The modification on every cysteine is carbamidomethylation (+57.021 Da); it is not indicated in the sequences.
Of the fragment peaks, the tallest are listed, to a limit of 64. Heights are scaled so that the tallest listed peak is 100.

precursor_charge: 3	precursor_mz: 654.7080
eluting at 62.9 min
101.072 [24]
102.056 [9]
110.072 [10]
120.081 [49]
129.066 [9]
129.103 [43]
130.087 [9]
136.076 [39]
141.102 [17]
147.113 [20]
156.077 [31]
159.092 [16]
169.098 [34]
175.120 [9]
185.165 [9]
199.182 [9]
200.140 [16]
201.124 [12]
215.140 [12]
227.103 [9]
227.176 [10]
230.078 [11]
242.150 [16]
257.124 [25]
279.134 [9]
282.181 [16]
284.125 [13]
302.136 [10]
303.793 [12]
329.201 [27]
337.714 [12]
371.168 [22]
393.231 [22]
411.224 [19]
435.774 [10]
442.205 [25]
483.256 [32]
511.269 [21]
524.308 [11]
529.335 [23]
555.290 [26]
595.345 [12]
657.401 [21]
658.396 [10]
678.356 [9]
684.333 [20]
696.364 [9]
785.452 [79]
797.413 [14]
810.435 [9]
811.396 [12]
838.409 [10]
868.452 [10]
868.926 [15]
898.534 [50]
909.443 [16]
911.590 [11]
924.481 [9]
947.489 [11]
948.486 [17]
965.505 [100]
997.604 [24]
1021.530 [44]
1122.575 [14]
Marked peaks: {"y1": 156.077, "y2": 257.124, "y2 2+": 129.066, "y3": 371.168, "y4": 442.205, "y5": 555.290, "y6": 684.333, "y7": 797.413, "y8": 868.452, "y9": 965.505, "y9 2+": 483.256, "b5": 529.335, "b6 2+": 329.201, "b7": 785.452, "b7 2+": 393.231, "b8": 898.534, "b9": 997.604, "y9-H2O": 947.489, "y9-NH3": 948.486, "internal PA-CO": 141.102, "internal PA": 169.098, "internal IS": 201.124, "internal IQ": 242.150, "internal PAL": 282.181, "internal PALE": 411.224, "internal PALEL": 524.308, "internal PALELA": 595.345, "imm Q": 101.072, "imm E": 102.056, "imm H": 110.072}
Top hit: KISSIQQIVPALELANTH
Reliability: very strong, 99%
Modifications: none | Molecular formula: C87H148N24O27 | Share of listed intensity explained: 58% | Cleavages seen: 13 of 17 | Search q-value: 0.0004 | Measured neutral mass: 1961.102 Da | Specificity: one end was not made by the enzyme | Order not shown by the fragments: K1-I5

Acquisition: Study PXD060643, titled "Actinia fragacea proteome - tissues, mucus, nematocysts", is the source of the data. Taxonomy: Actinia fragacea. Experimental condition: extract: SDT buffer protein extract, trypsin digest. Proteolytic enzyme: trypsin. MS/MS on Q Exactive HF, fragmentation by HCD.